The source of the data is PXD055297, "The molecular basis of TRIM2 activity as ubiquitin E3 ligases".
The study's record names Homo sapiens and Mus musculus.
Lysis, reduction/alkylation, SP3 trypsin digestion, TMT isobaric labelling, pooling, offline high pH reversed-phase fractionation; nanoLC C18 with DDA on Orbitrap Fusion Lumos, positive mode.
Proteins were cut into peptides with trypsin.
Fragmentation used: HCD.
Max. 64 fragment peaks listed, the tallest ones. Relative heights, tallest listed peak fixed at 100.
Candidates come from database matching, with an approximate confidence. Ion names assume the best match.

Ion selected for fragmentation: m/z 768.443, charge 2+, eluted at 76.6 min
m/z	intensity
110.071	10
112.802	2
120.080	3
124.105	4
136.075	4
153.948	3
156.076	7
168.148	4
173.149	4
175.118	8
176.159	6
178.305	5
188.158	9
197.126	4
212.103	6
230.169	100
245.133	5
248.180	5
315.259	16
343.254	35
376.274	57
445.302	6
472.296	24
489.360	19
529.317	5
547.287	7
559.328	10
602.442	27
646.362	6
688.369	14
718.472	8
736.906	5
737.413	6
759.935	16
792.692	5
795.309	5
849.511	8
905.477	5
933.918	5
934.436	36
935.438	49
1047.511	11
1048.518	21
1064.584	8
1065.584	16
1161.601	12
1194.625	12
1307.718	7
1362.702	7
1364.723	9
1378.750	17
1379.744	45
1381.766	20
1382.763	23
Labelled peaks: 376.274 [y1], 489.360 [y2], 602.442 [y3], 1064.584 [y7], 343.254 [b1], 472.296 [b2], 559.328 [b3], 688.369 [b4], 934.436 [b6], 1047.511 [b7], 315.259 [a1], 230.169 [tag ion]
Best hit: [TMT6plex]-LESEMDILK[TMT6plex]
Confidence in the match: 0.99
Modifications: a TMT 6/10/11-plex tag on the N-terminus and a TMT 6/10/11-plex tag on K9
Calculated monoisotopic mass: 1534.8682 Da
From protein: RAB11-binding protein RELCH (Relch, Q148V7)
Protein's organism: Mus musculus
Neutral mass: 1534.871 Da